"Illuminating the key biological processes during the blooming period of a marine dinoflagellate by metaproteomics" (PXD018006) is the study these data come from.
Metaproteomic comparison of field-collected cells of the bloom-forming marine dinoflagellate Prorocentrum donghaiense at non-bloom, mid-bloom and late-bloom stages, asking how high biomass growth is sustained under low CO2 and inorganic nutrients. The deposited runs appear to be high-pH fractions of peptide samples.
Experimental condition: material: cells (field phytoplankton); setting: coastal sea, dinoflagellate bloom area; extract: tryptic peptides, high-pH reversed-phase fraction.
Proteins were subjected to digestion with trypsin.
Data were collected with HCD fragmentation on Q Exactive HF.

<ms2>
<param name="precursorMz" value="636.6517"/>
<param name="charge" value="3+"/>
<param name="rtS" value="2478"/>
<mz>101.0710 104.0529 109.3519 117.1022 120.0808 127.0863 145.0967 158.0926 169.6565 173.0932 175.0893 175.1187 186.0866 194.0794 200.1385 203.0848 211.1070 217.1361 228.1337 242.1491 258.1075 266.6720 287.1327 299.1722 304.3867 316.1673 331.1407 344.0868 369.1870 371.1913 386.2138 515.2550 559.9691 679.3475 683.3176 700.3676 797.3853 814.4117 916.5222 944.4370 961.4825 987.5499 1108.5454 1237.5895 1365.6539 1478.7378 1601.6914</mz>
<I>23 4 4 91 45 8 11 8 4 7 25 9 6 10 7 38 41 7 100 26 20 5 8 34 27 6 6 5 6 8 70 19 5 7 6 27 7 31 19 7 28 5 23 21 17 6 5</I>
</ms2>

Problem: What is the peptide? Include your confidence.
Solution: VQAMIQEFFNGKEPNR
Estimated probability: 0.99
Could also be: none close

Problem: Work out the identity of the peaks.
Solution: y1 = 175.1187 | y3 = 386.2138 | y4 = 515.2550 | y6 = 700.3676 | y7 = 814.4117 | y8 = 961.4825 | y9 = 1108.5454 | y10 = 1237.5895 | y11 = 1365.6539 | y12 = 1478.7378 | b2 = 228.1337 | b3 = 299.1722 | y1-NH3 = 158.0926 | y3-NH3 = 369.1870 | y7-NH3 = 797.3853 | b2-NH3 = 211.1070 | a2 = 200.1385 | int AM-CO = 175.0893 | int AM = 203.0848 | int IQ = 242.1491 | int QE = 258.1075 | int AMI = 316.1673 | int QAM = 331.1407 | int IQE = 371.1913 | imm(Q) = 101.0710 | imm(M) = 104.0529 | imm(F) = 120.0808

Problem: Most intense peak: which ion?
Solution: m/z 228.1337 corresponds to b2, i.e. the first 2 residues (VQ), charge 1+.

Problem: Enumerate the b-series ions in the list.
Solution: b2 and b3.

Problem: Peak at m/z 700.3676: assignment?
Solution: m/z 700.3676 is assigned as y6, that is, the last 6 residues (GKEPNR), charge 1+.